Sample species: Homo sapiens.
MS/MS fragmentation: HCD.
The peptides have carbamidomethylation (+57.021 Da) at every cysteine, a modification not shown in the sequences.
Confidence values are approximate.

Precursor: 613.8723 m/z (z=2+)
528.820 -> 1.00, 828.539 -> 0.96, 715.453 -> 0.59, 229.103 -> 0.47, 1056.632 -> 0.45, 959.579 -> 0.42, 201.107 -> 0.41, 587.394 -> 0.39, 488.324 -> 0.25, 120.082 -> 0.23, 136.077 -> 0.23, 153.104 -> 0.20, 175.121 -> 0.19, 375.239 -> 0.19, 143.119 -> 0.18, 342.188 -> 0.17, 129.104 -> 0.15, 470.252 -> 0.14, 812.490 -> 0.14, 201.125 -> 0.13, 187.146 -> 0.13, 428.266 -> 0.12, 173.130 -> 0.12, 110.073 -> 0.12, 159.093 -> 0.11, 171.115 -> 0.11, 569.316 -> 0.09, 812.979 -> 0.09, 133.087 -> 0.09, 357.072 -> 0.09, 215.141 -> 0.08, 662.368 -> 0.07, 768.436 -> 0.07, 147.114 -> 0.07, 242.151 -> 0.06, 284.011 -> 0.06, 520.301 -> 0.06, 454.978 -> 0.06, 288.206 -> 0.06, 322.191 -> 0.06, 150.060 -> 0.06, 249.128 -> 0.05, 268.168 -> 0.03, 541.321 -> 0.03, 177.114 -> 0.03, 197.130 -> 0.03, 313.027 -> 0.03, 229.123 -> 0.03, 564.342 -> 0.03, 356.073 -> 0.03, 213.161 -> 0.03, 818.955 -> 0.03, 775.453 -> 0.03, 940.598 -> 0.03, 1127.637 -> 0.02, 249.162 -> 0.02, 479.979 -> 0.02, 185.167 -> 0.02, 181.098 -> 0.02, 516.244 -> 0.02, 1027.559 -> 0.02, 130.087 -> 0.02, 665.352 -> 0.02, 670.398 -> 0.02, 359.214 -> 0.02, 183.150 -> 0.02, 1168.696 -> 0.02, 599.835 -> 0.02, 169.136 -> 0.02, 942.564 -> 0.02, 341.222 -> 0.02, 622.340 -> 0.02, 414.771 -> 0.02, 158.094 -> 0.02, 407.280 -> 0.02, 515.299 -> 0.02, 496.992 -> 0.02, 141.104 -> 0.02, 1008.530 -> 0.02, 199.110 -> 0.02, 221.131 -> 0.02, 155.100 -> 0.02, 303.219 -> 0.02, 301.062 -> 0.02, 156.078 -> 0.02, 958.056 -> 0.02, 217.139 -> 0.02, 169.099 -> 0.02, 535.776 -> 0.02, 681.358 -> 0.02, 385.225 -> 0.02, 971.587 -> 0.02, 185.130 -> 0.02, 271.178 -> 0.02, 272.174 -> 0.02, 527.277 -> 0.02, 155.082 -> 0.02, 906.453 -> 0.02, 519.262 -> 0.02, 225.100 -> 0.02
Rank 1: VAPMLQVLSLR, near certain
Calculated monoisotopic mass: 1225.7217 Da
Explained intensity: 67%
Bonds covered: 10 of 10
Species: Homo sapiens
Residues the ladder does not order: none
Ion assignments:
internal-AP-CO	141.104
a2	143.119
b2-H2O	153.104
y1-NH3	158.094
internal-AP	169.099
b2	171.115
internal-LS-CO	173.130
y1	175.121
internal-VL-CO	185.167
internal-PM-CO	201.107
internal-LS	201.125
internal-VL	213.161
internal-PM	229.103
internal-LQ	242.151
b3	268.168
y2-NH3	271.178
y2	288.206
internal-LQV	341.222
internal-PML	342.188
y3	375.239
y7++	414.771
y4	488.324
y9++	528.820
y10++	564.342
internal-PMLQV	569.316
y5	587.394
b6-H2O	622.340
y6	715.453
y7	828.539
y8	959.579
y9	1056.632